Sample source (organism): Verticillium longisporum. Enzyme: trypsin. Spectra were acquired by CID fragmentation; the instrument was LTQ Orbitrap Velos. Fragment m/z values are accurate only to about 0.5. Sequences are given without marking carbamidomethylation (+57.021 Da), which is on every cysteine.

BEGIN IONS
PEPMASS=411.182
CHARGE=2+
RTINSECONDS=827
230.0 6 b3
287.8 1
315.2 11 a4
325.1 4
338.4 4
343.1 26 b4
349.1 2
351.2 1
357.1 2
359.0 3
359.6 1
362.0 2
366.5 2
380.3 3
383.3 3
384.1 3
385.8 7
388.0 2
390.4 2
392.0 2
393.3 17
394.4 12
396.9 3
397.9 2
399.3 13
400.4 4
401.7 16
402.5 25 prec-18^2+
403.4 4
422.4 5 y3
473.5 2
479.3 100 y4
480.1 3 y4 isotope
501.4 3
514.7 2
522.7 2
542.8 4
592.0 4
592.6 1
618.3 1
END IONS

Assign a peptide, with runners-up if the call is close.
DGGIGCSR
Confidence: high
Alternatives: none in contention

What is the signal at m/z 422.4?
It is y3 at m/z 422.4: the last 3 residues (CSR), charge 1+.

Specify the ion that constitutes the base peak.
Peak at m/z 479.3, assigned y4: the last 4 residues (GCSR), charge 1+.